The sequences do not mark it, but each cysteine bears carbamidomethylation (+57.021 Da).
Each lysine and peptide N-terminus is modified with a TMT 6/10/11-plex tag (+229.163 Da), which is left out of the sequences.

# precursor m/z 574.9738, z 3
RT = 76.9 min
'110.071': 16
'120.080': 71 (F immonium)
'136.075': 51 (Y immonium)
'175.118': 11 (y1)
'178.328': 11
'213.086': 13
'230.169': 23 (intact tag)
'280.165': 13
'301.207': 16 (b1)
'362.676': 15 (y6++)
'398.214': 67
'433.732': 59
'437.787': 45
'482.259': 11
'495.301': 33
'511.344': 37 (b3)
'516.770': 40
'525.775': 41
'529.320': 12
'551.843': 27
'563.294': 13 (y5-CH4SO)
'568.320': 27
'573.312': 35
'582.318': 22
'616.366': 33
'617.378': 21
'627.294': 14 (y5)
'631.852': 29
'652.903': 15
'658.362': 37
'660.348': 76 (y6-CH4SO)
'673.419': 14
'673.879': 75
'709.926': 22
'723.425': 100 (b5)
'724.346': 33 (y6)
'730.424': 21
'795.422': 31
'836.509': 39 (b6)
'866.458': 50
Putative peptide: APLPDLYPFGTM(+15.99)R
Confidence in the match: near certain, 99%
Lower-ranked matches: none
Modifications: oxidation on M12
Theoretical neutral mass: 1721.9014 Da
Backbone bonds with an ion: 7 of 12
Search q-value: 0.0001
From protein: Probable ATP-dependent RNA helicase DDX17 (DDX17, Q92841)
Organism: Homo sapiens
Measured neutral mass: 1721.900 Da
Order taken from the database: P2-L3, P4-D5, F9-M12
Looks chimeric with: VAEEHAPSIVFIDEIDAIGTKR (5+, m/z 574.52): 529.320 = b3; 658.362 = b4; 795.422 = b5; 866.458 = b6

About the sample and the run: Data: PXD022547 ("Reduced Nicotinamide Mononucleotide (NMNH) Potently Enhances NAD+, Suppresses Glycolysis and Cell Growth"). Organism(s): Homo sapiens. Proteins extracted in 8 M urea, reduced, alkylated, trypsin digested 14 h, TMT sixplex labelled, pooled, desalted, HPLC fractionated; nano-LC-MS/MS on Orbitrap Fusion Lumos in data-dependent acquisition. Experimental condition: material: cultured cells. Digested with trypsin. MS2 spectra: HCD, acquired on Orbitrap Fusion Lumos.